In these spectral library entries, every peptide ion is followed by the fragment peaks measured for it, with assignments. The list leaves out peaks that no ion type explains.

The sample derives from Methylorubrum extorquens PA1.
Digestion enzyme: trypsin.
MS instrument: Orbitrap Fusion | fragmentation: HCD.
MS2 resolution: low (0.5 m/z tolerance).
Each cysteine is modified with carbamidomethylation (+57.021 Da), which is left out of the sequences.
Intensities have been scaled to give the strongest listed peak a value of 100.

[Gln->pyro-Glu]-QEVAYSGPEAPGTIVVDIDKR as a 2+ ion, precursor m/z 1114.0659
1212.9: 100 <y11>
411.4: 94 <b4>
784.2: 52 <y15^2>
303.3: 48 <y2>
755.8: 46 <y14^2>
909.1: 41 <y17^2>
646.5: 35 <y5>
574.4: 34 <b5>
1105.5: 32 <parent-H2O^2>
944.4: 30 <b9>
340.2: 29 <b3>
1213.9: 28 <y11 M+1>
1654.1: 25 <y16>
175.1: 16 <y1>
994.1: 15 <y19^2>
Match confidence: 99%

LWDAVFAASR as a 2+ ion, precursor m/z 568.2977
836.6: 100 <y8>
551.4: 84 <y5>
272.3: 45 <a2>
415.2: 35 <b3>
721.6: 32 <y7>
837.5: 24 <y8 M+1>
650.6: 23 <y6>
300.2: 21 <b2>
404.3: 12 <y4>
722.6: 12 <y7 M+1>
486.1: 11 <b4>
333.3: 9 <y3>
552.5: 8 <y5 M+1>
159.2: 7 <immonium W>
803.5: 5 <b7>
651.6: 4 <y6 M+1>
262.1: 4 <y2>
405.1: 3 <y4 M+1>
120.1: 3 <immonium F>
534.4: 3 <y5-NH3>
458.4: 2 <a4>
Match confidence: 99%

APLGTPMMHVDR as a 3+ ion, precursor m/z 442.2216
418.8: 100 <y11^3>
526.3: 96 <y4>
657.5: 89 <y5>
169.0: 70 <b2>
141.1: 67 <a2>
885.6: 51 <y7>
175.1: 49 <y1>
522.6: 41 <y9^2>
658.5: 39 <y5 M+1>
263.7: 36 <y6^3 or y4^2>
788.5: 32 <y6>
389.2: 31 <y3>
290.1: 26 <y2>
394.6: 24 <y6^2>
579.1: 24 <y10^2>
527.4: 21 <y4 M+1>
493.6: 19 <y8^2>
537.4: 15 <b6>
Match confidence: 99%